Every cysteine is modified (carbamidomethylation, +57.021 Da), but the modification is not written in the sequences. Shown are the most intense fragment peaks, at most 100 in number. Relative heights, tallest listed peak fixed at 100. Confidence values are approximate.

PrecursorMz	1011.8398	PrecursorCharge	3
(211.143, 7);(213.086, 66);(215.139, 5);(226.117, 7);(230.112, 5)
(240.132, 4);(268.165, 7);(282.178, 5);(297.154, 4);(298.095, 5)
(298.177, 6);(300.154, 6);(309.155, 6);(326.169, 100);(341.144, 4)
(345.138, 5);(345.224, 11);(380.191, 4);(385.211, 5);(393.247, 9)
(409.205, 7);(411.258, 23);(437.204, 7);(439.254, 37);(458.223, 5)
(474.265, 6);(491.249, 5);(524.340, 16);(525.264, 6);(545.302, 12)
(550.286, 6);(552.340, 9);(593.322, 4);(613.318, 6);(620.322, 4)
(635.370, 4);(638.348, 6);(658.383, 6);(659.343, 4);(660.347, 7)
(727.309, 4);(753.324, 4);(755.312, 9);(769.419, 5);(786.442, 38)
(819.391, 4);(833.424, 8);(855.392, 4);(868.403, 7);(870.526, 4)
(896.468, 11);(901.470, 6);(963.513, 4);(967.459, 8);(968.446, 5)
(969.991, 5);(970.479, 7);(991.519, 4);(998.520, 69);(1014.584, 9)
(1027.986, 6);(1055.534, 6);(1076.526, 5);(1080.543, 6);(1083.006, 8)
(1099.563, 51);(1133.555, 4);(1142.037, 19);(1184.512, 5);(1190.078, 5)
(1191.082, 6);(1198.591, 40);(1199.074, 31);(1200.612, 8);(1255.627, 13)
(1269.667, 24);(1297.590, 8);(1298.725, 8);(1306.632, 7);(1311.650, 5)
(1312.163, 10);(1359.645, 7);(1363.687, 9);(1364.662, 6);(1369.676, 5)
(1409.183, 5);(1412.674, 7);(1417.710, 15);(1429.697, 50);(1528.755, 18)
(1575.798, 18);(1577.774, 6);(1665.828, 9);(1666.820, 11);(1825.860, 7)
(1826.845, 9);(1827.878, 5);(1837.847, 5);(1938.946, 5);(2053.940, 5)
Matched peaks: 345.224 y3 +AVR; 474.265 y4 +E; 545.302 y5 +A; 658.383 y6 +L; 786.442 y7 +Q; 901.470 y8 +D; 998.520 y9 +P; 1099.563 y10 +T; 550.286 y10^2; 1269.667 y12 +AV; 1429.697 y13 +C; 1528.755 y14 +V; 1665.828 y15 +H; 833.424 y15^2; 1825.860 y16 +C; 1938.946 y17 +L; 969.991 y17^2; 2053.940 y18 +D; 1142.037 y20^2 +TQ; 1198.591 y21^2 +L; 1311.650 y23^2 +LI; 1417.710 y25^2 +PD; 297.154 b3 +AQP; 525.264 b5 +DL; 638.348 b6 +I; 769.419 y7-NH3; 385.211 y7-NH3^2; 491.249 y9-NH3^2; 1412.674 y13-NH3; 1083.006 y19-NH3^2; 1190.078 y21-NH3^2; 1409.183 y25-NH3^2; 963.513 b9-NH3; 213.086 internal-PD; 215.139 internal-LT; 226.117 internal-QP; 230.112 internal-TQ; 298.095 internal-CH; 298.177 internal-VTP; 326.169 internal-PDL; 341.144 internal-QPD; 345.138 internal-TQD; 439.254 internal-PDLI; 458.223 internal-LTQD; 552.340 internal-PDLIL; 1666.820 y15+i
Rank 1: AQPDLILTQDLCHVCAVTPDQLAEAVR (99%)
Modified residues: only the fixed ones
Theoretical neutral mass: 3032.5059 Da
Source protein: ABC-type transport system periplasmic binding protein (NITMOv2_1427, A0A0K2GAE3)
Position in protein: 82-108
Likely interfering peptide: EVAIEALGQVGSPAVETLLK [z=2] - 300.154 b3; 613.318 b6; 870.526 y8; 1014.584 y10; 1298.725 y13

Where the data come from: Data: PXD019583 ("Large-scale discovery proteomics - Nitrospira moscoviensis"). The sample derives from Nitrospira moscoviensis. Protease used: trypsin. Mass spectrometer used: Q Exactive.